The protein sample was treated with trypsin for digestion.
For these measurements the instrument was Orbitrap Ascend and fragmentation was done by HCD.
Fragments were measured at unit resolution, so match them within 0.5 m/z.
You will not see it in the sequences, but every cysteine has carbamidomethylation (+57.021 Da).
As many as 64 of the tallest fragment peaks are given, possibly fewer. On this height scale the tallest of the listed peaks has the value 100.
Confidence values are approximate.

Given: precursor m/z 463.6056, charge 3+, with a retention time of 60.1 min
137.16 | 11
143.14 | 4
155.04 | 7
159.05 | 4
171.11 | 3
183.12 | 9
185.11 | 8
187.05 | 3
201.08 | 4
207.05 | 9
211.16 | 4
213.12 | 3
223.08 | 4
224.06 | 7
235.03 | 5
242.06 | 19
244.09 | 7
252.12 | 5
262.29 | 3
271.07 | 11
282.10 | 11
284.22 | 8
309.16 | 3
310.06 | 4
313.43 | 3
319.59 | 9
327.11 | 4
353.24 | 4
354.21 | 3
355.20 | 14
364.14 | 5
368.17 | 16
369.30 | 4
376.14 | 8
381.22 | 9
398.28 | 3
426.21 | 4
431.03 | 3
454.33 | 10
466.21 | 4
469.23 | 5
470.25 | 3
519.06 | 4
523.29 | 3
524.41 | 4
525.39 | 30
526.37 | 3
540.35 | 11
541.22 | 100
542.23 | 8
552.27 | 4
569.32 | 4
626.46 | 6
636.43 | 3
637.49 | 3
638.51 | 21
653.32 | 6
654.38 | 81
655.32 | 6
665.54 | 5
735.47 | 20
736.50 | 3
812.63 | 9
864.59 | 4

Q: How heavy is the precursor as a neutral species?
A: Subtract 1.00728 from the m/z and multiply the result by 3: 1387.795 Da.

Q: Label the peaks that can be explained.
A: 155.04: y1 +K(+8), 242.06: y2 +S, 355.20: y3 +L, 454.33: y4 +V, 525.39: y5 +A, 638.51: y6 +L, 319.59: y6²⁺, 735.47: y7 +P, 368.17: y7²⁺, 327.11: b2 +CR(+10), 426.21: b3 +V, 541.22: b4 +D, 271.07: b4²⁺, 654.38: b5 +L, 864.59: b7 +PL, 137.16: y1-H2O, 309.16: b2-H2O, 398.28: a3, 526.37: y5 iso1, 542.23: b4 iso1, 655.32: b5 iso1, 736.50: y7 iso1

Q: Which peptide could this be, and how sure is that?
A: CR(+10)VDLPLAVLSK(+8)
Reliability: 99%